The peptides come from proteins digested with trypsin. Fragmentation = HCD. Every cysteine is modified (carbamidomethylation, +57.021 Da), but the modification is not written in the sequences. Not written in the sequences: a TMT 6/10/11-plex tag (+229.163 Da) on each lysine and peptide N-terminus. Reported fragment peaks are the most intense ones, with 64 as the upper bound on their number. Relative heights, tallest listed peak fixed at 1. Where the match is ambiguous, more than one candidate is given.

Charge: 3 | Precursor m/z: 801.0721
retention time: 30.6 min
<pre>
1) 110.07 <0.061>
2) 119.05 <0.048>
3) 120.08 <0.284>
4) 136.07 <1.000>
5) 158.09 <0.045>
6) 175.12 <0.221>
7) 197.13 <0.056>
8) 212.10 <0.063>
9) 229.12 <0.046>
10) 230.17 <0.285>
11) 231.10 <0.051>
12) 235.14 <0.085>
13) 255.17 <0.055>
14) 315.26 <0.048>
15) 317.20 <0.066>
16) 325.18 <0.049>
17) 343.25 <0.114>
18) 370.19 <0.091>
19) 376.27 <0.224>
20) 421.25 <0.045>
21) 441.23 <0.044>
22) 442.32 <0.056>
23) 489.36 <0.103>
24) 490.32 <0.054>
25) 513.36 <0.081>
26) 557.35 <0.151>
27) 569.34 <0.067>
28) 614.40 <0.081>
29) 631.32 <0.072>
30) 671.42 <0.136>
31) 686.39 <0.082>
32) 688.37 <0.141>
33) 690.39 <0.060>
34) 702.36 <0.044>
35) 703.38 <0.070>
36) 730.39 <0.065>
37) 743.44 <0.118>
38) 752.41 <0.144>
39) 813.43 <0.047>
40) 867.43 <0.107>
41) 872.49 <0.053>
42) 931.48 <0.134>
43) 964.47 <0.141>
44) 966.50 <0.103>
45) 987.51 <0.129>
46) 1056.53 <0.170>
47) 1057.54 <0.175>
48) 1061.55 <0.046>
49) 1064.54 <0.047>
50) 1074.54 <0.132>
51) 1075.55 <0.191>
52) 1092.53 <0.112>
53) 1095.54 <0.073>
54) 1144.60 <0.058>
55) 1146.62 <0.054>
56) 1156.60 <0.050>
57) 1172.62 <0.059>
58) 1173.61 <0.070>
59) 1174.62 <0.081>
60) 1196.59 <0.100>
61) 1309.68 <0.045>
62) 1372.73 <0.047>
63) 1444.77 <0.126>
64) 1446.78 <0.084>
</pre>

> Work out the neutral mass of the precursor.
2400.194 Da, obtained as 3 × (m/z − 1.00728).

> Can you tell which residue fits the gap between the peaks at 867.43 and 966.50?
With a residue mass of 99.07, valine (V) matches the gap of 99.07.

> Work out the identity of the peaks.
175.12,y1 +R
421.25,y3 +FV
752.41,y6 +TMV
867.43,y7 +D
966.50,y8 +V
1095.54,y9 +E
1196.59,y10 +T
1309.68,y11 +L
343.25,b1 +I
442.32,b2 +V
557.35,b3 +D
686.39,b4 +E
964.47,b6 +DY
1092.53,b7 +Q
158.09,y1-17
315.26,a1
1064.54,a7
229.12,int EV
231.10,int TE
120.08,imm(F)
136.07,imm(Y)
230.17,whole tag

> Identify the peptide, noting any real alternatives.
1) IVDEDYQLTEVDTMVFVR [0.99]

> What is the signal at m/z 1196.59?
Identity of m/z 1196.59: y10 - the last 10 residues (TEVDTMVFVR), charge 1+.

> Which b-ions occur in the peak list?
b1, b2, b3, b4, b6 and b7.